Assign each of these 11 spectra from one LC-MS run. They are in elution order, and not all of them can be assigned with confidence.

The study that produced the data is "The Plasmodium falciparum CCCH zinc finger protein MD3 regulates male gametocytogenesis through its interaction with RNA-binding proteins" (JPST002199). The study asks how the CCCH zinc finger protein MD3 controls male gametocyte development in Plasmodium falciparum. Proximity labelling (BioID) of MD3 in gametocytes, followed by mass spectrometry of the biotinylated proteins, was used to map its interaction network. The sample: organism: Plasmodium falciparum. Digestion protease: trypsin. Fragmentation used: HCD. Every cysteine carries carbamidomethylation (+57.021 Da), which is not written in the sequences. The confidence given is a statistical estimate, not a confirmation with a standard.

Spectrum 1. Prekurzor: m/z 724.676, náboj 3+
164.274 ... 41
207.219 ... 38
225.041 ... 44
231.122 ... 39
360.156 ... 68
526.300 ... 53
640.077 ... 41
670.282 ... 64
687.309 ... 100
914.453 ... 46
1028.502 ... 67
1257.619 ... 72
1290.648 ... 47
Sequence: KNNDTNVETQNDSSVHIEK
Posterior probability: 0.90
Annotation: y(4) (526.300), b(6)-NH3 (670.282), b(6) (687.309), y(8) (914.453), y(9) (1028.502), y(11) (1257.619)

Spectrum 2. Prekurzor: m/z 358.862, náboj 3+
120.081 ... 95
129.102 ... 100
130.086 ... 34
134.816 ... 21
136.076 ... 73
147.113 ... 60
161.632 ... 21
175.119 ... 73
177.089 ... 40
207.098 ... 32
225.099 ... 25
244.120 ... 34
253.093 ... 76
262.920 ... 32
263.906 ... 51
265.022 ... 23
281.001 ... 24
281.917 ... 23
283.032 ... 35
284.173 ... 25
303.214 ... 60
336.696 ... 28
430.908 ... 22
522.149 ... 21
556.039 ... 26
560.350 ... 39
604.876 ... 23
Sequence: unidentified

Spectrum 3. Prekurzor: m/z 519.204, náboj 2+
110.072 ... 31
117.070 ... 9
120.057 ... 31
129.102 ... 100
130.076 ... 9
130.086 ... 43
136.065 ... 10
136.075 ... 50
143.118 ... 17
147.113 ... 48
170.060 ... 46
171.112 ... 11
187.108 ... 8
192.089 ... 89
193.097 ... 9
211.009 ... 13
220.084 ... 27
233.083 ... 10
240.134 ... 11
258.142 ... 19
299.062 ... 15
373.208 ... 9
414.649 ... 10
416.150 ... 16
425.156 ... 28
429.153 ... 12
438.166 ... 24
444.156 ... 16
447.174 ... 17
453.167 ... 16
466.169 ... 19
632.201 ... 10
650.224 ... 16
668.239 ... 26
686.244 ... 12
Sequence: unidentified

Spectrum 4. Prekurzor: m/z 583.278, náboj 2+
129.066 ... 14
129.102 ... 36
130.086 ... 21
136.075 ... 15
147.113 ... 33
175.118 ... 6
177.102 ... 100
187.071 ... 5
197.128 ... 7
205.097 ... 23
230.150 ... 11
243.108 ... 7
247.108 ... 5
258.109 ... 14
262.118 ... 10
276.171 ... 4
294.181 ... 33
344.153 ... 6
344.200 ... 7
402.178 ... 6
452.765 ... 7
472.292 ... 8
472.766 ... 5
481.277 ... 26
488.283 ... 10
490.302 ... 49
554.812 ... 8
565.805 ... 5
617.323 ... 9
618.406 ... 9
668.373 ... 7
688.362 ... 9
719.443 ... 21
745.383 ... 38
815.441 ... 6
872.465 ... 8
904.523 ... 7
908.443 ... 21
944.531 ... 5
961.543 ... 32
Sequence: EQYEALQER
Posterior probability: 0.45
Annotation: immonium Y (136.075), y(1) (175.118), b(2) (258.109), y(6) (745.383), y(7) (908.443)
Probable co-eluting peptide: GFGGQTKPVFK [z=2] - y(1) (147.113), b(2) (205.097), b(3) (262.118), y(2) (294.181), y(4) (490.302), y(6) (719.443), b(9) (872.465), y(8) (904.523), y(9) (961.543)

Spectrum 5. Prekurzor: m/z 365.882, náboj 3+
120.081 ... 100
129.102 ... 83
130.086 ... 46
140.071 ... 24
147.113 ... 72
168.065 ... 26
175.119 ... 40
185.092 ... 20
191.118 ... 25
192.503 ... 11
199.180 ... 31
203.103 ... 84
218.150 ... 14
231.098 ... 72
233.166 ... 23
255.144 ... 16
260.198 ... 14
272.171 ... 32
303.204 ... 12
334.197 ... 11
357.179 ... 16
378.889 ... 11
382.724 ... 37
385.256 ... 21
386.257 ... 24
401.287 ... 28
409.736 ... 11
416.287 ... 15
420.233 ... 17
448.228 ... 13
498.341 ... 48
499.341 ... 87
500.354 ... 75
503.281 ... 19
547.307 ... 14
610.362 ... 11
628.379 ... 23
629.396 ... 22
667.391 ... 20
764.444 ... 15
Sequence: IFAPNHVVAK
Posterior probability: 0.90
Annotation: immonium F (120.081), y(1)-H2O (129.102), y(1)-NH3 (130.086), y(1) (147.113), y(2) (218.150), a(2) (233.166), y(6)++ (334.197), y(7)++ (382.724), y(4) (416.287), internal PNHV (448.228), y(6) (667.391), y(7) (764.444)

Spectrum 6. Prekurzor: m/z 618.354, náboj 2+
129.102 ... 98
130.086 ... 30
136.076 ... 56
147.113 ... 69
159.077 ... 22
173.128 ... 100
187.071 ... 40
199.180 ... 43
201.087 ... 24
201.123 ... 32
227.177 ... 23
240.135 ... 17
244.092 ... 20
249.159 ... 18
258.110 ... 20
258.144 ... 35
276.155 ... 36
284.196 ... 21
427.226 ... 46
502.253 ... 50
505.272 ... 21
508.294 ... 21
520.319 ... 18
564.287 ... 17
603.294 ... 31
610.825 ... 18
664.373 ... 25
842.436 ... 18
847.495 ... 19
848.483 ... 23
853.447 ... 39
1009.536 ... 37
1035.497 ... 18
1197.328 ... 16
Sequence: unassigned

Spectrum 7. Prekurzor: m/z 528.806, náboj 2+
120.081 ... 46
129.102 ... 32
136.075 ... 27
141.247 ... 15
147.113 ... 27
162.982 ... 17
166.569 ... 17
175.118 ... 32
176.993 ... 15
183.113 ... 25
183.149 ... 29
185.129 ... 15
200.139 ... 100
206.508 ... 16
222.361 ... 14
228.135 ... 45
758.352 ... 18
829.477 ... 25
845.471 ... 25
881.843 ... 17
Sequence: no reliable match

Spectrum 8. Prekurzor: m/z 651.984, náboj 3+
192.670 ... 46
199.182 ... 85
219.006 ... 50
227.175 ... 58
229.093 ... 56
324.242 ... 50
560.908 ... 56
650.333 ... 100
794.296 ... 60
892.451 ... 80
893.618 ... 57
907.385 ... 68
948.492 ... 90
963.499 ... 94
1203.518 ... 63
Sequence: HGEPEEDIVGLQAFQER
Posterior probability: 0.90
Annotation: y(5) (650.333), b(7) (794.296), b(8) (907.385), y(8) (948.492)

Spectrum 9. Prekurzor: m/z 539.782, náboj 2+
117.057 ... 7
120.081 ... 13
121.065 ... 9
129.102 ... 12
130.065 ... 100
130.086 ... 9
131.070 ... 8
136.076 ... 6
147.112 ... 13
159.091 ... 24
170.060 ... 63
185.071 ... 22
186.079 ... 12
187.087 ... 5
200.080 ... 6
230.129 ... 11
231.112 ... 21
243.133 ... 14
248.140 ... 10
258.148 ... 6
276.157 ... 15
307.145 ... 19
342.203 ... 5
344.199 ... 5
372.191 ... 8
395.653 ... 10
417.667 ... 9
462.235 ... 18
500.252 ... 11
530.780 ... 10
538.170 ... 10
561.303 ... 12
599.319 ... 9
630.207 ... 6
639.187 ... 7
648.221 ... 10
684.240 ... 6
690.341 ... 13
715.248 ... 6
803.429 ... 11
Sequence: QFLEVWEK
Posterior probability: 0.98
Annotation: immonium F (120.081), y(1)-H2O (129.102), y(1)-NH3 (130.086), y(1) (147.112), immonium W (159.091), a(2) (248.140), y(2)-H2O (258.148), y(2) (276.157), internal LEV (342.203), b(3)-NH3 (372.191), y(3) (462.235), b(4)-H2O (500.252), parent-H2O++ (530.780), y(4) (561.303), b(5)-H2O (599.319), y(5) (690.341), y(6) (803.429)

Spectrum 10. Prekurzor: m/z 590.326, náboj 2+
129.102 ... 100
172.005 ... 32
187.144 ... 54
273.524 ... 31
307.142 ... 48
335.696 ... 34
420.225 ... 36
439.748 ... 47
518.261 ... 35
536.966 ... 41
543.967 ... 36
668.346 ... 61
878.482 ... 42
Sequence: LTSPITFICK
Posterior probability: 0.90
Annotation: y(1)-H2O (129.102), a(2) (187.144), y(2) (307.142), y(3) (420.225), y(7)++ (439.748), y(5) (668.346), y(7) (878.482)

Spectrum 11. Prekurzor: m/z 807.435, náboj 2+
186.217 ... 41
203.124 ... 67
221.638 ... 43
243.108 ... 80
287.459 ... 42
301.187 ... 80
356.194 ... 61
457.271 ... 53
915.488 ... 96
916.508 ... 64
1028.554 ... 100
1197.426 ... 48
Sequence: VMNQLLTEIDGVGPK
Posterior probability: 0.75
Annotation: a(2) (203.124), internal NQ (243.108), y(3) (301.187), internal NQL (356.194), y(5) (457.271), y(9) (915.488), y(10) (1028.554)